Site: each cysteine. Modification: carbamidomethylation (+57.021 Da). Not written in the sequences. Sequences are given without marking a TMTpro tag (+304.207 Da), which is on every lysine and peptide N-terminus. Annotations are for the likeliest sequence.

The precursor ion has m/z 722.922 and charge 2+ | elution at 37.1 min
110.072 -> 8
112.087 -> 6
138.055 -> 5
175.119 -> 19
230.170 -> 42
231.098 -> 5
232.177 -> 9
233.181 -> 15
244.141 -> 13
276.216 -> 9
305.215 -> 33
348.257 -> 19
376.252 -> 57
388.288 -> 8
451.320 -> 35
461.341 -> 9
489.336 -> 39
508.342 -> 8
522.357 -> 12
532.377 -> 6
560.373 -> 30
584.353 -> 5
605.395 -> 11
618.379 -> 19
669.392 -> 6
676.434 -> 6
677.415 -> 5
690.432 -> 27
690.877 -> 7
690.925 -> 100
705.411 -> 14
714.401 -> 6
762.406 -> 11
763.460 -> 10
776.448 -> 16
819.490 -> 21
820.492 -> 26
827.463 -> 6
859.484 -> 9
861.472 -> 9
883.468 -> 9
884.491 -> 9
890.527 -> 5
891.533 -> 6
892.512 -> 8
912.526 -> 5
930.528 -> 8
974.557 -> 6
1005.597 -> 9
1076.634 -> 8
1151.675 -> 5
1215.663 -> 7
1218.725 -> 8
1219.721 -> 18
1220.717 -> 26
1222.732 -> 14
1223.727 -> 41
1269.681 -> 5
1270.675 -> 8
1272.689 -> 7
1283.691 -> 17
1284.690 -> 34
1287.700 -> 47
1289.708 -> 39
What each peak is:
ion	m/z
y1+	451.320
y2+	522.357
y3+	669.392
y5+	827.463
b1+	376.252
b2+	489.336
b3+	618.379
b4+	705.411
b5+	776.448
y3-CH4SO+	605.395
y4-CH4SO+	676.434
y5-CH4SO+	763.460
y6-CH4SO+	892.512
y7-CH4SO+	1005.597
b6-CH4SO+	859.484
b7-CH4SO+	930.528
a1+	348.257
a2+	461.341
a4+	677.415
precursor-CH4SO++	690.925
precursor-NH3++	714.401
cleaved tag	305.215
Best match: ALESAM(+15.99)AK
Estimated confidence: confident, 99%
Also possible: none
PTMs: oxidation on M6
Calculated monoisotopic mass: 1443.8252 Da
Explained intensity: 42%
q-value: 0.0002
From protein: Ras GTPase-activating-like protein IQGAP3 (IQGAP3, Q86VI3)
Protein positions: 653-660
Organism: Homo sapiens
Observed mass: 1443.829 Da

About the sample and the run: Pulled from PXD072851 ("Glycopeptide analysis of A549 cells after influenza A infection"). Sample details: organism: Homo sapiens; influenza A virus; strain: A549; material: cells; fraction: F14. The enzyme used for digestion was trypsin. Note that fragmentation was by HCD.